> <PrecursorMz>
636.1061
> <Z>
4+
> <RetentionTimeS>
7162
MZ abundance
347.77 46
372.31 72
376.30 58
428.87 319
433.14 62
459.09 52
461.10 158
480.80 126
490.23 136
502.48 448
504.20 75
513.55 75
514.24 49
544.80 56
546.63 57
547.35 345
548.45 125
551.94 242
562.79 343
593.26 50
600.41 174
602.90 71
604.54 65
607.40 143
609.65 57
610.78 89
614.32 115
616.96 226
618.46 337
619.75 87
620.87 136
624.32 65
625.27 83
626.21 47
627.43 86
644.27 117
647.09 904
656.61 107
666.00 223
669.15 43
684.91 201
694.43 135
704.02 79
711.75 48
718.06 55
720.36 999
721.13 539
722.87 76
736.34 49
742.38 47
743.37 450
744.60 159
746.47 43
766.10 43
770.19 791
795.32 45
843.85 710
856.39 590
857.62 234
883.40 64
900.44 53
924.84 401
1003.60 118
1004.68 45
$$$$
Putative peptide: [TMT6plex]-TTPDVIFVFGFRTHFGGGK[TMT6plex] (prob. 99%)
Modified residues: a TMT 6/10/11-plex tag on the N-terminus and a TMT 6/10/11-plex tag on K19 | Molecular formula: C115[13C]8H183N27[15N]2O29 | Share of listed intensity explained: 63% | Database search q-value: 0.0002 | Source protein: Small ribosomal subunit protein eS24 (RPS24, P62847) | Protein positions: 50-68 | Measured neutral mass: 2540.395 Da | Residues whose order the peaks leave open: T1-D4, R12-H14
Peak labels:
376.30 y1
433.14 y2
490.23 y3
547.35 y4
694.43 y5
544.80 y8^2
618.46 y9^2
647.09 y10^2
720.36 y11^2
480.80 y11^3
770.19 y12^2
843.85 y13^2
562.79 y13^3
600.41 y14^3
644.27 b4
743.37 b5
1003.60 b7
551.94 b8^2
625.27 b9^2
924.84 b14^2
684.91 b16^3
856.39 b6 or b13^2
548.45 y4 13C
1004.68 b7 13C

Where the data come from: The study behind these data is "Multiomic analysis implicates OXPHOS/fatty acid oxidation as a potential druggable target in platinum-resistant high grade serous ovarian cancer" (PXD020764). Species of origin: Homo sapiens. Cell lysates digested, acetyl-lysine peptides enriched with an antibody, TMT-10plex labelled with a pooled bridge channel, analysed by LC-MS/MS on an Orbitrap Fusion. Conditions of this sample: material: cells; health: high grade serous ovarian cancer; extract: acetyl-lysine peptide enrichment (acetylome); multiplexed conditions: cell line pairs (platinum-sensitive and resistant), carboplatin 8 h, 24 h or vehicle, plus bridge channel. Digestion was done with trypsin. These are CID spectra acquired on Orbitrap Fusion. Fragment tolerance: 0.5 m/z.